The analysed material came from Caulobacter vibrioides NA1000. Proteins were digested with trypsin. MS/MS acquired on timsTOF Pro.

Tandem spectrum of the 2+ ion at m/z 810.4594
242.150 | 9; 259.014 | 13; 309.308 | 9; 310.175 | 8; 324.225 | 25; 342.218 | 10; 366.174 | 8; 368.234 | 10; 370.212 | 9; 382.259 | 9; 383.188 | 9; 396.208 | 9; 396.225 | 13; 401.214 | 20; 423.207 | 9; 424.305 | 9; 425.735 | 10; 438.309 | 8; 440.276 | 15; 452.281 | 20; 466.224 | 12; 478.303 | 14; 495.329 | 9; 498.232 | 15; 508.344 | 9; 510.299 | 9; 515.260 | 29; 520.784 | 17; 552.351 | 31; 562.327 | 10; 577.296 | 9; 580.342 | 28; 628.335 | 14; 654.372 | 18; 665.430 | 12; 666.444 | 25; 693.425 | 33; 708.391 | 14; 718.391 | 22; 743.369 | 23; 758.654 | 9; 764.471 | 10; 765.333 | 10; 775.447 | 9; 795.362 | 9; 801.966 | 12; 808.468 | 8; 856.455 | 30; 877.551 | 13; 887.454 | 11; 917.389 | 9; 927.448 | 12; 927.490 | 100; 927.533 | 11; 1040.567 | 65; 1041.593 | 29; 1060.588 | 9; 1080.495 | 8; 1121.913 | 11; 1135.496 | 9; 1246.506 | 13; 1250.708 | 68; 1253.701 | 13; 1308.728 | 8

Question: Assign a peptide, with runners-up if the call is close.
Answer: {"AIGAGPIIAIDINPER": "very high, 99%"}

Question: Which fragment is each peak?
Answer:
242.150,b3
370.212,b5
401.214,y3
498.232,y4-NH3
515.260,y4
520.784,y9^2+
552.351,a7
562.327,b7-H2O
580.342,b7
628.335,y5
654.372,y12^2+
665.430,a8
693.425,b8
718.391,y14^2+
743.369,y6
764.471,b9
856.455,y7
877.551,b10
927.490,y8
1040.567,y9
1250.708,y11